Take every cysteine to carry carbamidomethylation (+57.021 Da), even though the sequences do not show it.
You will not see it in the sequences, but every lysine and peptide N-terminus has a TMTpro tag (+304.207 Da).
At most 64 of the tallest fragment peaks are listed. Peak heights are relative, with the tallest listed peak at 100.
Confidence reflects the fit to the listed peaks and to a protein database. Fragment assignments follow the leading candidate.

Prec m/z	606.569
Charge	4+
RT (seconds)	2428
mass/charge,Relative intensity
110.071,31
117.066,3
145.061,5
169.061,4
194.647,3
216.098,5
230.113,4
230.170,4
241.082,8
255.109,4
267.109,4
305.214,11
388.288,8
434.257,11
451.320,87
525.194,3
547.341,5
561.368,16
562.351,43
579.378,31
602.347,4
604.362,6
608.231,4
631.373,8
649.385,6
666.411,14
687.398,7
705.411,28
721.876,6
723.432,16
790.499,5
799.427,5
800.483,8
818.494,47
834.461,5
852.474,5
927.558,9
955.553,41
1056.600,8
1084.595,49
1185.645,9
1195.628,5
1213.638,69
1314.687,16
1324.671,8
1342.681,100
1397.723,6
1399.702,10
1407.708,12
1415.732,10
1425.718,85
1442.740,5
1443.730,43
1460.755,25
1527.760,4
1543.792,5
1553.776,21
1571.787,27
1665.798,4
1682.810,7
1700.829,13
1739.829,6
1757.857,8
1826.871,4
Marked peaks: immonium H 110.071 | int GS-CO 117.066 | int GS 145.061 | int SQ 216.098 | int TQ 230.113 | int HE 267.109 | tag ion 305.214 | b1 434.257 | y1 451.320 | int HEEE 525.194 | b2 547.341 | y2-H2O 561.368 | y2-NH3 562.351 | y2 579.378 | b3 604.362 | y3-NH3 649.385 | y3 666.411 | b4-H2O 687.398 | b4 705.411 | y4 723.432 | a5 790.499 | b5-H2O 800.483 | b5 818.494 | y5-H2O 834.461 | y5 852.474 | a6 927.558 | b6 955.553 | a7 1056.600 | b7 1084.595 | a8 1185.645 | b8-H2O 1195.628 | b8 1213.638 | a9 1314.687 | b9-H2O 1324.671 | b9 1342.681 | a10 1415.732 | b10-H2O 1425.718 | b10 1443.730 | a11 1543.792 | b11-H2O 1553.776 | b11 1571.787 | b12-H2O 1682.810 | b12 1700.829 | b13-H2O 1739.829 | b13 1757.857 | b14-H2O 1826.871
Plausible peptides:
1. ELGTLHEEETQEGSQK - 99%
Calculated mass: 2422.2473 Da
Bond coverage: 15 of 15
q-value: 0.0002
Precursor neutral mass: 2422.247 Da

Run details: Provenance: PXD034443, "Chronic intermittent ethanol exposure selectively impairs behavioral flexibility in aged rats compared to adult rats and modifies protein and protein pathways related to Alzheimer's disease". The material is from Rattus norvegicus. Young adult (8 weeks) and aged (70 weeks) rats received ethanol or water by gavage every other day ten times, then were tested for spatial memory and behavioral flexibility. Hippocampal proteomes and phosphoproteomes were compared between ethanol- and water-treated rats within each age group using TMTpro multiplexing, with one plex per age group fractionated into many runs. Sample conditions: material: hippocampus; time: aged (70 weeks old at start); tmt mix: ethanol gavage and water gavage rats; fraction: 12. Proteins were subjected to digestion with trypsin. Instrument of acquisition: Q Exactive HF.